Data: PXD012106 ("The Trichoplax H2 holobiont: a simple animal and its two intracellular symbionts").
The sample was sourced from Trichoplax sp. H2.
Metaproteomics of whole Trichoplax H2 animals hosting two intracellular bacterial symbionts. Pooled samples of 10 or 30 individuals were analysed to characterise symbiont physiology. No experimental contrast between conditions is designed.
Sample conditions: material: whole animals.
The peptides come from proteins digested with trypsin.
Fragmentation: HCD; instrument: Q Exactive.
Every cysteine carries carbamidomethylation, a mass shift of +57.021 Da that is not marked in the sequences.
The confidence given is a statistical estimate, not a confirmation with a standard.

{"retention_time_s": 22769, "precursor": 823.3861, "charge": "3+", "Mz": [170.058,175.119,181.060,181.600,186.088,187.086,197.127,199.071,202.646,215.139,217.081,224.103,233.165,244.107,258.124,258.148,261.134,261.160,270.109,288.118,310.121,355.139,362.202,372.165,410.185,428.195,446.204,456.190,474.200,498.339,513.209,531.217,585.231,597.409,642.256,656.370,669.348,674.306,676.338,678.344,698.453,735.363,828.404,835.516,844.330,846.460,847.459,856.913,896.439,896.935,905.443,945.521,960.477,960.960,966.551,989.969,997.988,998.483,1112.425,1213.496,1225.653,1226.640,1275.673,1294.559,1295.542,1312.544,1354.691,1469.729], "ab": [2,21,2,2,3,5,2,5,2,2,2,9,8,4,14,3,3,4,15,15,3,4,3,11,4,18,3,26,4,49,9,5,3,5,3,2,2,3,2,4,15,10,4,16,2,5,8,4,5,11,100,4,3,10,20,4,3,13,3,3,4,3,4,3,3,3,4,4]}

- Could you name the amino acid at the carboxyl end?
  It is arginine (R).

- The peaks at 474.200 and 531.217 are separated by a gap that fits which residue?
  The peaks are 57.017 apart, matching glycine (G) with residue mass 57.021.

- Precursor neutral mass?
  Evaluating 3 × (m/z − 1.00728) gives 2467.136 Da.

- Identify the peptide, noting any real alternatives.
  ESAWGQPGWDECVMHTVPLIR
How sure: 99%

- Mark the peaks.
  y1 (175.119), int. GQ (186.088), int. VP (197.127), b2-H2O (199.071), b2 (217.081), int. WG (244.107), int. AW (258.124), b3-H2O (270.109), b3 (288.118), int. WGQ (372.165), a4 (446.204), b4-H2O (456.190), b4 (474.200), y4 (498.339), b5-H2O (513.209), b5 (531.217), int. PGWDE (585.231), y5 (597.409), b6-NH3 (642.256), y11-NH3++ (669.348), y6 (698.453), y12++ (735.363), y13++ (828.404), y7 (835.516), y14++ (856.913), y15-H2O++ (896.439), y15-NH3++ (896.935), y15++ (905.443), y16-H2O++ (960.477), y16-NH3++ (960.960), y8 (966.551), y17++ (997.988), y10 (1225.653), y11 (1354.691), y12 (1469.729)

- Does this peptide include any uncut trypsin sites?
  Missed sites: 0.

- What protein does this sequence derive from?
  NIPSNAP domain-containing protein (TRIADDRAFT_5705, B3RJL6, Trichoplax adhaerens), residues 142 to 162.